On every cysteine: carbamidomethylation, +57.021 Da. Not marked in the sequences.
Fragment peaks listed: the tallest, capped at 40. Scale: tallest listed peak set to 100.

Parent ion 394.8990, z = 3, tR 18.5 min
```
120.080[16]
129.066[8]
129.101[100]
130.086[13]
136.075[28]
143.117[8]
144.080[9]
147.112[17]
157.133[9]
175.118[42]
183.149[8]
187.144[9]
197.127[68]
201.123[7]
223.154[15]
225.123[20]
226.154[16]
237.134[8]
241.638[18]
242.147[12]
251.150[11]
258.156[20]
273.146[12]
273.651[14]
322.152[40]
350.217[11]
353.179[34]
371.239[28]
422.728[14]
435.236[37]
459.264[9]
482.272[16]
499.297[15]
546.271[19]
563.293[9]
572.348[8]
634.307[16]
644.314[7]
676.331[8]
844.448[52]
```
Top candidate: IPKPLSSSTPR 90%
Mods: none
Calculated monoisotopic mass: 1181.6768 Da
Error: -1.4 ppm
Share of listed intensity explained: 16%
Bonds covered: 3 of 10
Protein's organism: Caenorhabditis elegans
Order taken from the database: I1-K3, P4-L5, S6-P10
Fragment assignments:
m/z 175.12: y1
m/z 183.15: a2
m/z 422.73: y8^2
m/z 634.31: y6
m/z 844.45: y8

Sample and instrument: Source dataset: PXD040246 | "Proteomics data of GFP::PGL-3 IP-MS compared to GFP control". The analysed material came from Caenorhabditis elegans. Sample details: material: embryos; treatment: heat stress (26 °C); extract: GFP-Trap immunoprecipitation. Protease: trypsin. Fragment spectra were generated by HCD and measured on Orbitrap Exploris 480.